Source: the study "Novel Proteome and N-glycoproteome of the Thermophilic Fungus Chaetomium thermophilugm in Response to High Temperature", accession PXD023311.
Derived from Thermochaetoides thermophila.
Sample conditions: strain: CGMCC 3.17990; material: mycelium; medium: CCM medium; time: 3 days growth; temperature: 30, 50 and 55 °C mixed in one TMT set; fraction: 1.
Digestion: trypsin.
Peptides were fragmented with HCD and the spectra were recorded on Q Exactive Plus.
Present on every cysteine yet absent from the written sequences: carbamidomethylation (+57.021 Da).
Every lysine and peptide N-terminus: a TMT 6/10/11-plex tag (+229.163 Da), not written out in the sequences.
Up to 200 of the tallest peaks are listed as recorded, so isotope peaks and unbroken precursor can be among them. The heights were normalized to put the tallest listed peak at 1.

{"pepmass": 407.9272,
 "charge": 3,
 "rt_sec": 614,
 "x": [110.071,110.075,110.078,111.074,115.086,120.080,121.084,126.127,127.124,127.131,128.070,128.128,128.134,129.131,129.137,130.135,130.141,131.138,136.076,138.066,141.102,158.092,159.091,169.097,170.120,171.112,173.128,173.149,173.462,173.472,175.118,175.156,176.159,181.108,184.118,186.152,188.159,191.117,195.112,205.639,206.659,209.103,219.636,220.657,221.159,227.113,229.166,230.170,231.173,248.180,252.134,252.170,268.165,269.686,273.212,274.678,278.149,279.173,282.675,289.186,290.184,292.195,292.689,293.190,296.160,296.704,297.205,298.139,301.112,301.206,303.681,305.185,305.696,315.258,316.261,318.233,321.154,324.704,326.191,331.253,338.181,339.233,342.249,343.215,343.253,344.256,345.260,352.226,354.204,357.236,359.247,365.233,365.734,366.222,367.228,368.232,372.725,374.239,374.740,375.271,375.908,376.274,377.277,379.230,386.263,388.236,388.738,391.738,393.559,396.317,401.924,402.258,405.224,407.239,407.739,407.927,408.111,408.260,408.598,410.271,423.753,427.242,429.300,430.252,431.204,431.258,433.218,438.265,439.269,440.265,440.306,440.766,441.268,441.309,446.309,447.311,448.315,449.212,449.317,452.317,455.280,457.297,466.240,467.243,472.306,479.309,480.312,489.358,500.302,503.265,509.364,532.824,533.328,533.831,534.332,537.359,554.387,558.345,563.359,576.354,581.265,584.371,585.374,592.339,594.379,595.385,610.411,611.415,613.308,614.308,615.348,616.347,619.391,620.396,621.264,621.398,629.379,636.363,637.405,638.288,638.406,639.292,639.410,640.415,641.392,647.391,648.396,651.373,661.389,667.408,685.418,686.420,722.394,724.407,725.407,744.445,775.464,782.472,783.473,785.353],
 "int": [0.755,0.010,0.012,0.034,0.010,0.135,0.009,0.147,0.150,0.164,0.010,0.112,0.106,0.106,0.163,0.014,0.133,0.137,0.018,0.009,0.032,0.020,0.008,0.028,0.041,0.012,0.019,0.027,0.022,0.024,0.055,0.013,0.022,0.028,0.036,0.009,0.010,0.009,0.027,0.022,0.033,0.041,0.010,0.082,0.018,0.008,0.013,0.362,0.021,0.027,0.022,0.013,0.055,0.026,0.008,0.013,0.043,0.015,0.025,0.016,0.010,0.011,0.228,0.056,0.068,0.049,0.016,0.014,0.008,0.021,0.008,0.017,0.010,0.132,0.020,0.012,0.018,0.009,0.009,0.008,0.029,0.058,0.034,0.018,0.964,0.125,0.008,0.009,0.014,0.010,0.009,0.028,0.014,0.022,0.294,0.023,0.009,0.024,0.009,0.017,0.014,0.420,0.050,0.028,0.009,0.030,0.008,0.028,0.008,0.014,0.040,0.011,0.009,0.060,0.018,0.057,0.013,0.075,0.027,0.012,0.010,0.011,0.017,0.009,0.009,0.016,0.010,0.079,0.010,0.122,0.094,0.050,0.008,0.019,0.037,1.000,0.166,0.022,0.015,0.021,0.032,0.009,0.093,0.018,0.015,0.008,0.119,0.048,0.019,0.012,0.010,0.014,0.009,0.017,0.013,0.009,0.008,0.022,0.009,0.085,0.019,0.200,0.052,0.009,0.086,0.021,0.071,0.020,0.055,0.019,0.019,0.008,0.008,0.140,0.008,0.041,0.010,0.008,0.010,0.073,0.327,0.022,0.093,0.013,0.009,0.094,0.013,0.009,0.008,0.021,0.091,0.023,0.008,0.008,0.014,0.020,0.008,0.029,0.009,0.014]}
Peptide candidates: {"LPPTHAK": 0.99}
Mass error: -4.0 ppm; Share of listed intensity explained: 70%; Backbone bonds with an ion: 6 of 6; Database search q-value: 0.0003; Protein: Elongation factor 1-alpha (CTHT_0042620, G0SAK6); Taxon: Chaetomium thermophilum; Residues the ladder does not order: none
Peak labels: imm. H = 110.07, imm. H isotope = 111.07, reporter ion = 126.13, reporter ion = 127.12, reporter ion = 127.13, reporter ion = 128.13, reporter ion = 128.13, reporter ion = 129.13, reporter ion = 129.14, reporter ion = 130.14, reporter ion = 130.14, reporter ion = 131.14, internal HA-CO = 181.11, internal PP = 195.11, internal HA = 209.10, cleaved tag = 230.17, cleaved tag isotope = 231.17, internal PPT-H2O = 278.15, y3^2+ = 292.69, y3^2+ isotope = 293.19, internal PPT = 296.16, a1 = 315.26, a1 isotope = 316.26, y4^2+ = 343.22, b1 = 343.25, b1 isotope = 344.26, b1 2nd isotope = 345.26, y1-NH3 = 359.25, y1 = 376.27, y1 isotope = 377.28, b5-H2O^2+ = 379.23, b5^2+ = 388.24, b5^2+ isotope = 388.74, y5^2+ = 391.74, precursor-H2O^3+ = 401.92, precursor-H2O^3+ isotope = 402.26, precursor^3+ = 407.93, precursor^3+ isotope = 408.26, precursor^3+ 2nd isotope = 408.60, b6^2+ = 423.75, y2-H2O = 429.30, y6-H2O^2+ = 431.26, internal PPTH = 433.22, y6^2+ = 440.27, b2 = 440.31, y6^2+ isotope = 440.77, y6^2+ 2nd isotope = 441.27, b2 isotope = 441.31, y2 = 447.31, y2 isotope = 448.32, y2 2nd isotope = 449.32, a3 = 509.36, b3 = 537.36, y3 = 584.37, y3 isotope = 585.37, a4 = 610.41, a4 isotope = 611.42, b4-H2O = 620.40, b4-H2O isotope = 621.40, b4 = 638.41, b4 isotope = 639.41, b4 2nd isotope = 640.42, y4-H2O = 667.41, y4 = 685.42, y4 isotope = 686.42, b5 = 775.46, y5 = 782.47, y5 isotope = 783.47
Further peaks fit a co-eluting peptide: HAFGDQYR (3+), giving y1 = 175.12, y2 = 338.18, b2 = 438.27, y3 = 466.24, y4 = 581.27, y5 = 638.29, y6 = 785.35